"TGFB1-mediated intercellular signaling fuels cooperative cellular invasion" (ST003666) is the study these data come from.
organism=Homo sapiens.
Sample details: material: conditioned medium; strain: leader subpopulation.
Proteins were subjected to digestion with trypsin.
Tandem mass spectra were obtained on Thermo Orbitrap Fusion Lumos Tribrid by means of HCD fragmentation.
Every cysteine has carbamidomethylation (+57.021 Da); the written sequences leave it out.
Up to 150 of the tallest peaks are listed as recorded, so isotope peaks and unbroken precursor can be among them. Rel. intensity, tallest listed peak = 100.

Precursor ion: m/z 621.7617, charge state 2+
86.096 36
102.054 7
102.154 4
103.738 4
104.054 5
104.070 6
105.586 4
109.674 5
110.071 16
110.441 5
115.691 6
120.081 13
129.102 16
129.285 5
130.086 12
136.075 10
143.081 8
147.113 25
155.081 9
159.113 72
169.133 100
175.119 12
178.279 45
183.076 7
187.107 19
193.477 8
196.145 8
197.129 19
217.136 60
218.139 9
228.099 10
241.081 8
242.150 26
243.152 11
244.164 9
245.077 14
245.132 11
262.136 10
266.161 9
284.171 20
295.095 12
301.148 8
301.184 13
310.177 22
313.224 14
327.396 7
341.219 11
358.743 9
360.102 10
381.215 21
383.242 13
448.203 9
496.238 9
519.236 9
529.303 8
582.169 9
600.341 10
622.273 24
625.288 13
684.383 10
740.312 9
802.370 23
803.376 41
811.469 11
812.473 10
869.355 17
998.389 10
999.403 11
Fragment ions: a2 (217.136), imm(L/I) (86.096), y1 (147.113), y2 (310.177), y3 (381.215), y7 (869.355), y1-18 (129.102), y5 (625.288), y1-17 (130.086), b2 (245.132), y8 (998.389), internal-DED (360.102), imm(Y) (136.075), y4 (496.238), y6 (740.312), a2 M+1 (218.139), imm(E) (102.054), imm(M) (104.054)
Top candidate: LMEEDEDAYK, 0.99
Chemical formula: C52H79N11O22S | Explained intensity: 29% | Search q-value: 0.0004 | Protein's organism: Homo sapiens | Residues whose order the peaks leave open: L1-M2